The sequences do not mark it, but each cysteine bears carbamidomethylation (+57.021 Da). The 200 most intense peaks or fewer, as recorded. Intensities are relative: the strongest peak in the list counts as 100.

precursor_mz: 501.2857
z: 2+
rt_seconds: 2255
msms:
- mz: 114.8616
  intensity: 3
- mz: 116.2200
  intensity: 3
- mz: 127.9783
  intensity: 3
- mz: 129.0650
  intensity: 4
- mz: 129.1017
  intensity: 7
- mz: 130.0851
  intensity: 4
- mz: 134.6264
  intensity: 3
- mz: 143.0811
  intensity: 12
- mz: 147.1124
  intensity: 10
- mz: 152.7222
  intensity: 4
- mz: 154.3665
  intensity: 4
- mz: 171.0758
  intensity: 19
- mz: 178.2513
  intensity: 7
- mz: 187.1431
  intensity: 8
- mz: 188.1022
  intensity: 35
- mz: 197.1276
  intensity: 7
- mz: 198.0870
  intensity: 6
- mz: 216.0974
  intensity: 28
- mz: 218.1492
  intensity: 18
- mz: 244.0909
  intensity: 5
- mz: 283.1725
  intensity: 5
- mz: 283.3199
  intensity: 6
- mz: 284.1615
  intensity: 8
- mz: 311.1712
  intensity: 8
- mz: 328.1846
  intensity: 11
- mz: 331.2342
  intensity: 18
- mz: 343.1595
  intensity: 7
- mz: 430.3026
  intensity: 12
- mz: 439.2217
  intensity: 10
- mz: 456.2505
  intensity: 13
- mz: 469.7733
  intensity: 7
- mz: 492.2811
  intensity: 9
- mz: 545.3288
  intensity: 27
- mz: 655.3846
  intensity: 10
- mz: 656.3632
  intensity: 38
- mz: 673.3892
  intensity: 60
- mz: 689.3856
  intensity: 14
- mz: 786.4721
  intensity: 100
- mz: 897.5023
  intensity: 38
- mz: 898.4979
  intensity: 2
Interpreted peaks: 129.1017: y1-18; 130.0851: y1-17; 147.1124: y1; 188.1022: a2; 198.0870: b2-18; 216.0974: b2; 218.1492: y2; 244.0909: QD internal; 311.1712: b3-18; 328.1846: DVL internal; 331.2342: y3; 343.1595: QDV internal; 430.3026: y4; 492.2811: p-18^2; 545.3288: y5; 656.3632: y6-17; 673.3892: y6; 786.4721: y7
Ranking:
#1 NTLQDVLAK [99%]
Elemental formula: C43H76N12O15
Monoisotopic mass: 1000.5553 Da
Intensity explained: 68%
Bond coverage: 7 of 8
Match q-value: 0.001
Protein match: Large ribosomal subunit protein uL1 (rplA, P66091)
Location: 190-198
Species: Staphylococcus aureus
Observed mass: 1000.557 Da
Peptide ends: one end was not made by the enzyme
Residues whose order the peaks leave open: N1-T2

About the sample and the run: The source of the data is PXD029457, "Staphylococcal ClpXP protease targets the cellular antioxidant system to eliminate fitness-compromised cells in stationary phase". In terms of species, the sample is from Staphylococcus aureus. The peptides result from digestion with trypsin. Instrument | Orbitrap Fusion Lumos.